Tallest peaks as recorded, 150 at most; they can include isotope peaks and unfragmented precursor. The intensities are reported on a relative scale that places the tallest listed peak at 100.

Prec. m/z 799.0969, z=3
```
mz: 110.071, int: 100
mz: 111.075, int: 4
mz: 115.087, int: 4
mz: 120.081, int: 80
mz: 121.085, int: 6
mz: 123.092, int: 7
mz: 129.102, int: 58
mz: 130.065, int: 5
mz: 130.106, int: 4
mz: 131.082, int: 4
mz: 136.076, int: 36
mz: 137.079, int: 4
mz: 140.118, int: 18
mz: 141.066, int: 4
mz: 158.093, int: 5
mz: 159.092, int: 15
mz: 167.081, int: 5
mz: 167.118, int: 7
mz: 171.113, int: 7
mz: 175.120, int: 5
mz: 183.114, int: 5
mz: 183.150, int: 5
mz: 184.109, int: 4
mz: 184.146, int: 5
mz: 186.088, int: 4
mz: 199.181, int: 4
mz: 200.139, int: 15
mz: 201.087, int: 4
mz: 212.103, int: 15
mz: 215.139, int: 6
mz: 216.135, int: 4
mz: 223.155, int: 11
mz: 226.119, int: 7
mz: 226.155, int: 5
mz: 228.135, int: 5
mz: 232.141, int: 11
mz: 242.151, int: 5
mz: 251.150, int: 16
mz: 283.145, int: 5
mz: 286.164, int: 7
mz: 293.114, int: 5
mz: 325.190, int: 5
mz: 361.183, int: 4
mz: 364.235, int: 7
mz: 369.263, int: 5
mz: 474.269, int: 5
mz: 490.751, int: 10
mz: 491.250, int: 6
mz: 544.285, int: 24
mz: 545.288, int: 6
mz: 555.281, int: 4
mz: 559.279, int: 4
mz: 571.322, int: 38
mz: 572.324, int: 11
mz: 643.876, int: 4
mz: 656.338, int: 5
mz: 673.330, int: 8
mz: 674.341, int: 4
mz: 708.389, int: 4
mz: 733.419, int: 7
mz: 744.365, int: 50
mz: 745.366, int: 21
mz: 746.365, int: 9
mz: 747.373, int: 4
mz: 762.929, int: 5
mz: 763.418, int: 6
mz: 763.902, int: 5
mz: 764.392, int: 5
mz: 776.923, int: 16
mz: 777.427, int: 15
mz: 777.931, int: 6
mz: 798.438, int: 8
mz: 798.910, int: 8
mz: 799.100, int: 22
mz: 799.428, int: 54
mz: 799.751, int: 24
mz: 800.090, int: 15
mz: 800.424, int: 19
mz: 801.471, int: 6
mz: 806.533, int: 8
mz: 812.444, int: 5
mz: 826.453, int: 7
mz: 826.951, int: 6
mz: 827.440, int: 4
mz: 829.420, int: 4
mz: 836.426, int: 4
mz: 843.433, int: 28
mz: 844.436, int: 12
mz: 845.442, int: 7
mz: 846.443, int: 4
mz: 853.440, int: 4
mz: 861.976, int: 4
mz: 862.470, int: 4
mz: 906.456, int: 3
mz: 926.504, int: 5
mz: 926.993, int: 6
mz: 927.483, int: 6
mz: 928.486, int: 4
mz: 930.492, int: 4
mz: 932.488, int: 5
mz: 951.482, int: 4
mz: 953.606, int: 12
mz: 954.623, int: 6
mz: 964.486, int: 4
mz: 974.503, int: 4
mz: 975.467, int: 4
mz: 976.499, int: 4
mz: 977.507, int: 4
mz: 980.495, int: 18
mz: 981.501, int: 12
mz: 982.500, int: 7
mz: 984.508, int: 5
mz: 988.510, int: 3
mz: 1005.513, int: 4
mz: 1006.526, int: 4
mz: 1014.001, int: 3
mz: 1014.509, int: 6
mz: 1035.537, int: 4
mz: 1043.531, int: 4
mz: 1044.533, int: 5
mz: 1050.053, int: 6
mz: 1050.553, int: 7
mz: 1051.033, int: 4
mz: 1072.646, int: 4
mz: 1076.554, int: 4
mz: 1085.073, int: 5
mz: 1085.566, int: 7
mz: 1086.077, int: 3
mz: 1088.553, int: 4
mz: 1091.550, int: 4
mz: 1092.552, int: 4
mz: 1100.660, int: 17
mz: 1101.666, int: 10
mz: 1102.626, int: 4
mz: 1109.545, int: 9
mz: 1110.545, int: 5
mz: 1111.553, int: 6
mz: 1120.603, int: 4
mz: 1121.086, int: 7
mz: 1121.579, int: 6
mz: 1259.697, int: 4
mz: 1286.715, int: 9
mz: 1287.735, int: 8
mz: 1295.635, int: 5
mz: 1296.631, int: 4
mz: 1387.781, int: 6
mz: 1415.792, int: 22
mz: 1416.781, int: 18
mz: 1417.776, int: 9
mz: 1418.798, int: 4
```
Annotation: 175.120 is y1 +R; 544.285 is y5; 673.330 is y6 +E; 744.365 is y7 +A; 843.433 is y8 +V; 980.495 is y9 +H; 490.751 is y9²⁺; 1109.545 is y10 +E; 555.281 is y10²⁺; 1295.635 is y11 +W; 1014.001 is y18²⁺; 369.263 is b3 +VLR; 806.533 is b8; 953.606 is b9 +F; 1100.660 is b10 +F; 643.876 is b11²⁺ +W; 1415.792 is b12 +E; 708.389 is b12²⁺; 776.923 is b13²⁺ +H; 826.453 is b14²⁺ +V; 861.976 is b15²⁺ +A; 926.504 is b16²⁺ +E; 158.093 is y1-NH3; 1005.513 is y18-NH3²⁺; 799.100 is precursor³⁺; 171.113 is int(GL); 186.088 is int(QG); 201.087 is int(AE); 212.103 is int(PGG); 226.119 is int(PQ); 228.135 is int(GGL); 325.190 is int(PGGL); 110.071 is imm H; 120.081 is imm F; 159.092 is imm W; 111.075 is imm H 13C; 121.085 is imm F 13C; 491.250 is y9²⁺ 13C; 545.288 is y5 13C; 745.366 is y7 13C; 746.365 is y7 13C2; 747.373 is y7 13C3; 777.427 is b13²⁺ 13C; 777.931 is b13²⁺ 13C2; 799.428 is precursor³⁺ 13C; 826.951 is b14²⁺ 13C; 844.436 is y8 13C; 845.442 is y8 13C2; 846.443 is y8 13C3; 862.470 is b15²⁺ 13C; 981.501 is y9 13C; 982.500 is y9 13C2; 1014.509 is y18²⁺ 13C; 1101.666 is b10 13C; 1110.545 is y10 13C; 1111.553 is y10 13C2; 1296.631 is y11 13C
What it could be:
* VLRPGGLLFFWEHVAEPQGSR (99%)
Mods: none
Elemental formula: C112H167N31O28
Theoretical neutral mass: 2394.2597 Da
Error: +3.8 ppm
Intensity explained: 52%
From protein: Thiol S-methyltransferase TMT1B (Tmt1b, Q9DD20)
Protein positions: 163-183
Measured neutral mass: 2394.269 Da

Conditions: The sample analysed here came from Mus musculus. Sample details: material: liver; genotype: Acsf3 knockdown (sh-Acsf3); time: 21 hour; extract: anti-malonyl-lysine antibody enrichment; spike-in: heavy SILAC liver reference mix. The protein sample was treated with trypsin for digestion. The peptide ions were fragmented by HCD; the mass spectrometer was Orbitrap Exploris 480.